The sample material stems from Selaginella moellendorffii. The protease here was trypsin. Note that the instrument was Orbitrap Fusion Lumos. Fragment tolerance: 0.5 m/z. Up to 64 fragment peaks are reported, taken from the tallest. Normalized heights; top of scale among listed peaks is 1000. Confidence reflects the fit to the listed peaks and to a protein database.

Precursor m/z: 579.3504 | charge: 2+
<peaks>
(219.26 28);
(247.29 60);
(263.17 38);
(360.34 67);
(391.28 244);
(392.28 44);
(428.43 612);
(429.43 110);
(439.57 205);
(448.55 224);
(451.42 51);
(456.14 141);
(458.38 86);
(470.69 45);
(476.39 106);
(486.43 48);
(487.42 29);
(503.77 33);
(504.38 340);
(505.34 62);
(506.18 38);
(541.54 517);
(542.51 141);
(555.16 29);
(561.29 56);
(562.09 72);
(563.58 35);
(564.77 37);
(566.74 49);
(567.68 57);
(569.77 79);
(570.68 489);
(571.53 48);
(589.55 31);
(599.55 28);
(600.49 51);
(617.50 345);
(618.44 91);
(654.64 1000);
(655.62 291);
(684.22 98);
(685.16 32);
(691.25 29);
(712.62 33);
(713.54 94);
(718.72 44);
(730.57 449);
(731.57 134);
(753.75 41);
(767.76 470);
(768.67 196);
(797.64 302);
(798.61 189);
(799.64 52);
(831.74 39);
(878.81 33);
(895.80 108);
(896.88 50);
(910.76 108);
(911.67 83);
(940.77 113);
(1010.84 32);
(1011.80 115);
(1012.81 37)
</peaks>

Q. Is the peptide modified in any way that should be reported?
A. No.

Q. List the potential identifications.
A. FDQILLPIAK
Reliability: 0.99

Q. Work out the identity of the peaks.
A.
428.43	y4
541.54	y5 +L
654.64	y6 +L
767.76	y7 +I
895.80	y8 +Q
448.55	y8++
1010.84	y9 +D
263.17	b2 +FD
391.28	b3 +Q
504.38	b4 +I
617.50	b5 +L
730.57	b6 +L
940.77	b8 +PI
1011.80	b9 +A
878.81	y8-NH3
486.43	b4-H2O
599.55	b5-H2O
600.49	b5-NH3
712.62	b6-H2O
713.54	b6-NH3
476.39	a4
570.68	parent-H2O++
392.28	b3 iso1
429.43	y4 iso1
505.34	b4 iso1
542.51	y5 iso1
618.44	b5 iso1
655.62	y6 iso1
731.57	b6 iso1
768.67	y7 iso1
896.88	y8 iso1
1012.81	b9 iso1